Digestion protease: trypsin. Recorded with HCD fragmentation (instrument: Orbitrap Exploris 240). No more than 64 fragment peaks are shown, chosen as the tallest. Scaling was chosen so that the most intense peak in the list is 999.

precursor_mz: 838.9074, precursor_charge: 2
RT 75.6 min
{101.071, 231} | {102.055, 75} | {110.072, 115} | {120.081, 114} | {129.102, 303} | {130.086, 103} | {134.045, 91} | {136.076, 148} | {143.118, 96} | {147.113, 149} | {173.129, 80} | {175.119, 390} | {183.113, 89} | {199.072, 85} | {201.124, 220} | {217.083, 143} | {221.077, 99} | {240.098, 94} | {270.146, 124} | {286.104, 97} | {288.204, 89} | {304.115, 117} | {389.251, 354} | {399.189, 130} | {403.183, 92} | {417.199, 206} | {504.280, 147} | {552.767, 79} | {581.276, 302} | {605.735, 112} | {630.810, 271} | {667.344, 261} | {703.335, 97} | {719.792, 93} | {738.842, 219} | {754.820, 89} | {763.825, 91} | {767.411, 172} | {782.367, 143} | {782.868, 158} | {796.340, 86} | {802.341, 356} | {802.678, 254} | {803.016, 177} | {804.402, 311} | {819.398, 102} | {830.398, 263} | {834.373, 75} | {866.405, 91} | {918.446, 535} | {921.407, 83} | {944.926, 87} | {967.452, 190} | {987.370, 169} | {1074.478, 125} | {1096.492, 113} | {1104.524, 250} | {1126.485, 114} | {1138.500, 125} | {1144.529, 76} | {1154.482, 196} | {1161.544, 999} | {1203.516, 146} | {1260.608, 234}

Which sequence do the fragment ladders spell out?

A neutral mass of 1675.800 Da follows from the precursor at m/z 838.9074 with charge 2+.

Take water plus a proton (19.018) as the start and read the y series from the C-terminus:
y1 175.119: +156.101 = R
y2 288.204: +113.085 = L/I
y3 389.251: +101.047 = T
y4 504.280: +115.029 = D
y5 667.344: +163.064 = Y
y6 804.402: +137.058 = H
y7 918.446: +114.044 = N
y8 1104.524: +186.078 = W
y9 1161.544: +57.020 = G
y10 1260.608: +99.064 = V
From: last y ion; to: whole peptide (MH+); difference: 416.20 = a gap that this step does not resolve

b ions: N-terminus first, starting mass one proton (1.007):
b2 201.124: +200.117 = possibly L/I + S, or T + V (order not shown)
b4 417.199: +216.075 = possibly C + L/I, or D + T, or E + S (order not shown)

Partial sequence: <gap 200.117><gap 216.075>VGWNHYDTLR. L is written for L/I.

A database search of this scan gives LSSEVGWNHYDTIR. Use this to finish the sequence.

200.117: LS, 200.116 by calculation
216.075: SE, 216.075 by calculation
The whole peptide comes to 1675.795 Da, against 1675.800 measured.

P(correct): 0.99
Fragment assignments:
1161.544 → y9+
918.446 → y7+
175.119 → y1+
389.251 → y3+
804.402 → y6+
581.276 → y9++
630.810 → y10++
830.398 → prec-NH3++
667.344 → y5+
1104.524 → y8+
1260.608 → y10+
201.124 → b2+
738.842 → y12++
417.199 → b4+
782.868 → y13++ isotope
136.076 → imm Y
504.280 → y4+
217.083 → internal-SE
782.367 → y13++
399.189 → b4-H2O+
270.146 → b3-H2O+
304.115 → internal-SSE
110.072 → imm H
286.104 → internal-SSE-H2O
403.183 → internal-SSEV
183.113 → b2-H2O+
288.204 → y2+
199.072 → internal-SE-H2O
173.129 → a2+
552.767 → y8++
1144.529 → y9-NH3+
102.055 → imm E